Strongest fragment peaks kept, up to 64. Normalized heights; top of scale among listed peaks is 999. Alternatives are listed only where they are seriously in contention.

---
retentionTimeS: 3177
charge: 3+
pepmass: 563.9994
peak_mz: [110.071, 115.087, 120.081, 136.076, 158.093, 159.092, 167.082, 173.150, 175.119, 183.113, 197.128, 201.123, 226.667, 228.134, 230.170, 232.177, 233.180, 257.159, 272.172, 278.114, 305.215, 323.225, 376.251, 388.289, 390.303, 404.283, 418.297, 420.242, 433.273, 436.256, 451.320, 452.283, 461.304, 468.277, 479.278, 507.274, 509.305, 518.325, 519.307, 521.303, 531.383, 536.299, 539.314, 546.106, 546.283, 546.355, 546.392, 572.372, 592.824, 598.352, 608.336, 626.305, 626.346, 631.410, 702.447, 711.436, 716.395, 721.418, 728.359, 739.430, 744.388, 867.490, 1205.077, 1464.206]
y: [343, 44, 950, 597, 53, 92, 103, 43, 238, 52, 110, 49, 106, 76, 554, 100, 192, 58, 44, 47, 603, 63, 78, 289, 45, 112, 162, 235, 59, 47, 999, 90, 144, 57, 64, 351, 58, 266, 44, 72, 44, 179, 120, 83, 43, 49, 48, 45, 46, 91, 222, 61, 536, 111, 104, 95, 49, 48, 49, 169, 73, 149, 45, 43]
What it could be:
  (tmtpro)-FSSIQMQLK(tmtpro) (prob. 0.99)
Mods: a TMTpro tag on the N-terminus and a TMTpro tag on K9 | Molecular formula: C64[13C]14H130N14[15N]4O20S | Calculated mass: 1688.9781 Da | Mass error: -1.0 ppm | Intensity explained: 41% | Bond coverage: 6 of 8 | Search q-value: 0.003 | Measured neutral mass: 1688.976 Da | Stretches of unproven order: M6-L8
Fragment annotation:
120.081  imm(F)
305.215  tag ion
451.320  y1
452.283  b1
521.303  b2-18
539.314  b2
546.392  y2-18
598.352  a3
608.336  b3-18
626.346  b3
711.436  a4
721.418  b4-18
739.430  b4
867.490  b5

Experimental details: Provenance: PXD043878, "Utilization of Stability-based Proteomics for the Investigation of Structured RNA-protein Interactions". The sample is from Homo sapiens. Experimental condition: strain: LNCaP; material: nuclear lysate. The protein sample was treated with trypsin for digestion. Acquisition details: instrument Orbitrap Exploris 480, fragmentation HCD.